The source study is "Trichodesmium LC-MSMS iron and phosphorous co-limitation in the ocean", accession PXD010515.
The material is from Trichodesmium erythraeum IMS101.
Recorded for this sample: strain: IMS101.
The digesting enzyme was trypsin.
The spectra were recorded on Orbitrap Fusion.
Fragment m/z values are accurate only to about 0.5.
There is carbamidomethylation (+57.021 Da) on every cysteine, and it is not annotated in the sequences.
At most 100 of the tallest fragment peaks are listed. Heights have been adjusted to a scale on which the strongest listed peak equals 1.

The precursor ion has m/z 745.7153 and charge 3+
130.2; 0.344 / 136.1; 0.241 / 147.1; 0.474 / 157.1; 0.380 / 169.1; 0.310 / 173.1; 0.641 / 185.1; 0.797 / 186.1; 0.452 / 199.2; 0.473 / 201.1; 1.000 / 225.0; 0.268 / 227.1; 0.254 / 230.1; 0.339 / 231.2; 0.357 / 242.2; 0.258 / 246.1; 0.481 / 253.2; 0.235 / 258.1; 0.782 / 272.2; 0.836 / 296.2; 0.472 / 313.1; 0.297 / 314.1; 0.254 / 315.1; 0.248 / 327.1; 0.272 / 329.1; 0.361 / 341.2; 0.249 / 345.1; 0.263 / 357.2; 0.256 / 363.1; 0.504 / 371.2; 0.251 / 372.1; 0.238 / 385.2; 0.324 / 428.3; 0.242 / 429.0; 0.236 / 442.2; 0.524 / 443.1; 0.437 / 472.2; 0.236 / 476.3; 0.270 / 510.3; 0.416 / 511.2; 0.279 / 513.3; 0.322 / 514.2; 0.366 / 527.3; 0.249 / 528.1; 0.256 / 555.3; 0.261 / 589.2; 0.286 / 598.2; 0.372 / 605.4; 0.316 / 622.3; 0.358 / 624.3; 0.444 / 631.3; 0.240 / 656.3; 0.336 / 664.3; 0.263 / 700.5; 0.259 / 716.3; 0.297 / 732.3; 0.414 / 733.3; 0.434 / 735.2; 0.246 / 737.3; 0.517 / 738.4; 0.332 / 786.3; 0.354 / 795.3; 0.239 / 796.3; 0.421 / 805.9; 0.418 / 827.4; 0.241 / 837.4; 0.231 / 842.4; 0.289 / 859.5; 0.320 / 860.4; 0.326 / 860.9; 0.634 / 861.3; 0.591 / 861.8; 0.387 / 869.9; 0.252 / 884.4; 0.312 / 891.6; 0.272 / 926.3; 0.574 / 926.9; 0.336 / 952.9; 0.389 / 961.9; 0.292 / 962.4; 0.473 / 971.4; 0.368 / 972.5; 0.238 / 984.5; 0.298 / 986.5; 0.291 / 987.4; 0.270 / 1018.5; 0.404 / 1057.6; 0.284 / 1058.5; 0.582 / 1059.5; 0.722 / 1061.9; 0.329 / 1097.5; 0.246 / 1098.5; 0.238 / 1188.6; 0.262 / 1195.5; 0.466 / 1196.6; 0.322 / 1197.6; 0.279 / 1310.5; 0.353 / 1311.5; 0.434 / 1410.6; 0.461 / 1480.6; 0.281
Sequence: ISLALQEAVDHSSFLNFSEK, probability 99%
Elemental formula: C100H155N25O33
Precursor error: +1.0 ppm
Share of listed intensity explained: 31%
Cleavages seen: 17 of 19
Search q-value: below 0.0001
Protein: Farnesyl-diphosphate farnesyltransferase (Tery_2043, Q113N9)
Taxon: Trichodesmium erythraeum
Measured neutral mass: 2234.124 Da
Stretches of unproven order: A8-V9, S18-E19
Fragment matches: 147.1 y1 | 363.1 y3 | 510.3 y4 | 624.3 y5 | 737.3 y6 | 884.4 y7 | 971.4 y8 | 1058.5 y9 | 1195.5 y10 | 598.2 y10++ | 1310.5 y11 | 656.3 y11++ | 1480.6 y13 | 805.9 y14++ | 869.9 y15++ | 926.3 y16++ | 961.9 y17++ | 1018.5 y18++ | 1061.9 y19++ | 201.1 b2 | 385.2 b4 | 345.1 y3-H2O | 296.2 b3-H2O | 173.1 a2 | 589.2 b11++ or y10-H2O++ | 972.5 y8 13C | 1196.6 y10 13C